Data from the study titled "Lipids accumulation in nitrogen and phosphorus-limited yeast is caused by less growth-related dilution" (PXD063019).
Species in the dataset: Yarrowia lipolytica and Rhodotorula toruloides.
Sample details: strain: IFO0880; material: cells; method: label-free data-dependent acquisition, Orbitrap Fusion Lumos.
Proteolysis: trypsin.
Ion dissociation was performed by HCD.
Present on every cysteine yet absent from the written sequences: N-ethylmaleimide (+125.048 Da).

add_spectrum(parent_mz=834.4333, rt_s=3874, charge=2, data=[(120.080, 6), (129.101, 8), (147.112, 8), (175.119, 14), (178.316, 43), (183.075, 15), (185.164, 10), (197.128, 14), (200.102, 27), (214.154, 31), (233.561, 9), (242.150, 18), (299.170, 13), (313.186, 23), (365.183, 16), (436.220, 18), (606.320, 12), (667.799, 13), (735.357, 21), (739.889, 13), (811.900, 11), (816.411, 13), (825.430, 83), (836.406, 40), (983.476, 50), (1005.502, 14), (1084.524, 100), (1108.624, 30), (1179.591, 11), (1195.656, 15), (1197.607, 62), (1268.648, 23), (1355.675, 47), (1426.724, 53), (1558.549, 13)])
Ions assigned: 120.080 -> Imm-F | 175.119 -> y1 | 214.154 -> a2 | 242.150 -> b2 | 313.186 -> b3 | 606.320 -> y6 | 735.357 -> y7 | 825.430 -> precursor-H2O^2 | 836.406 -> y8 | 983.476 -> y9 | 1084.524 -> y10 | 1179.591 -> y11-H2O | 1197.607 -> y11 | 1268.648 -> y12 | 1355.675 -> y13 | 1426.724 -> y14
Top candidate: QLASALTFTESSSGLR, confident, 99%
PTMs: none
Formula: C71H118N20O26
Share of listed intensity explained: 66%
Bond coverage: 10 of 15
Residues the ladder does not order: Q1-L2, S11-L15